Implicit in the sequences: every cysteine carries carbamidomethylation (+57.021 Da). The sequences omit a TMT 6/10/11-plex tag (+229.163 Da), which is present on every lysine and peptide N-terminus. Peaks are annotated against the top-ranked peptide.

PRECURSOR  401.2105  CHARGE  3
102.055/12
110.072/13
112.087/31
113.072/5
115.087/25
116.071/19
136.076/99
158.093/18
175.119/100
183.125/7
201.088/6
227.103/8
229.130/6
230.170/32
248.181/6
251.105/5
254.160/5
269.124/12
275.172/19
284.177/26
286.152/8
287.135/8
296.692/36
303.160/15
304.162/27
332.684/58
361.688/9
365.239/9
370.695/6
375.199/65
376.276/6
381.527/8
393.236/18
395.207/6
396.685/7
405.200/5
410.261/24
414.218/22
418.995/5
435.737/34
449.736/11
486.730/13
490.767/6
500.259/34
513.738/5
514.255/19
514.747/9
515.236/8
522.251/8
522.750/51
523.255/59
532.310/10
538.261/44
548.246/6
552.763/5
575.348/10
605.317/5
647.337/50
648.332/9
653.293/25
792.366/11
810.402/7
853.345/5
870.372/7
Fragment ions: 175.119 [y1]; 304.162 [y2]; 375.199 [y3]; 538.261 [y4]; 653.293 [y5]; 405.200 [y6++]; 393.236 [b1]; 275.172 [b2++]; 332.684 [b3++]; 414.218 [b4++]; 449.736 [b5++]; 514.255 [b6++]; 158.093 [y1-NH3]; 286.152 [y2-H2O]; 287.135 [y2-NH3]; 792.366 [y6-NH3]; 396.685 [y6-NH3++]; 532.310 [b2-NH3]; 647.337 [b3-NH3]; 810.402 [b4-NH3]; 365.239 [a1]; 395.207 [parent-H2O+++]; 201.088 [int(AE)]; 102.055 [imm E]; 112.087 [imm R-NH3]; 136.076 [imm Y]; 230.170 [cleaved tag]
Peptide: YRDYAER, almost certain
Modified residues: only the fixed ones
Chemical formula: C50[13C]4H81N14[15N]O16
Theoretical neutral mass: 1200.6090 Da
Precursor mass error: +0.5 ppm
Organism: Gallus gallus

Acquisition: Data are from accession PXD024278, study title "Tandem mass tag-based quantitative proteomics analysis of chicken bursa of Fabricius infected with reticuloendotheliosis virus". Species of origin: Gallus gallus. Sample conditions: strain: specific-pathogen-free chicken; material: bursa of Fabricius; fraction: 8. The proteins were cleaved with trypsin. Instrument: Q Exactive Plus; fragmentation: HCD.